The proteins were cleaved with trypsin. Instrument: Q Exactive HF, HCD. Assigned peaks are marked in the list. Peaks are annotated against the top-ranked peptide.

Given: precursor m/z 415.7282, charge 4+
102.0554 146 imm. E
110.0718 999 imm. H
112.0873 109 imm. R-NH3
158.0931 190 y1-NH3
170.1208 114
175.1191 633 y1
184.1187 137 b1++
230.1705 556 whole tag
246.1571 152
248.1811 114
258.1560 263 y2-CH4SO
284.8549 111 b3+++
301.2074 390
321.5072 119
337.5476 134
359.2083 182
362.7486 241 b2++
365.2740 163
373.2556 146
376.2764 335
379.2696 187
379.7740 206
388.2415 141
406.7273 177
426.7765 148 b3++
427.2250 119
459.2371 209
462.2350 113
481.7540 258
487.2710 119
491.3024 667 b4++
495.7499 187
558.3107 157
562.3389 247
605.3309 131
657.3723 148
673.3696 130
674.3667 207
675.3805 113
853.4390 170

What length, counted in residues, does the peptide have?
9 amino acid residues.

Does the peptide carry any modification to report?
Yes, as follows: a TMT 6/10/11-plex tag on the N-terminus, a TMT 6/10/11-plex tag on K2 and oxidation on M8.

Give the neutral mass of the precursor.
1658.884 Da. Working: subtract the proton mass 1.00728 from the m/z, then multiply by 4.

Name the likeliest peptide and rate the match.
[TMT6plex]-HK[TMT6plex]QELEDM[Oxidation]R
Estimated confidence: 95%

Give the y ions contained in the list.
y1.

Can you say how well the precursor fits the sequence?
From the calculated m/z, 415.7277, an error of +1.3 ppm follows.

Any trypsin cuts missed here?
1, namely after K2.

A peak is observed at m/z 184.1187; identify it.
That peak, m/z 184.1187, is b1++: the first residue (H), charge 2+.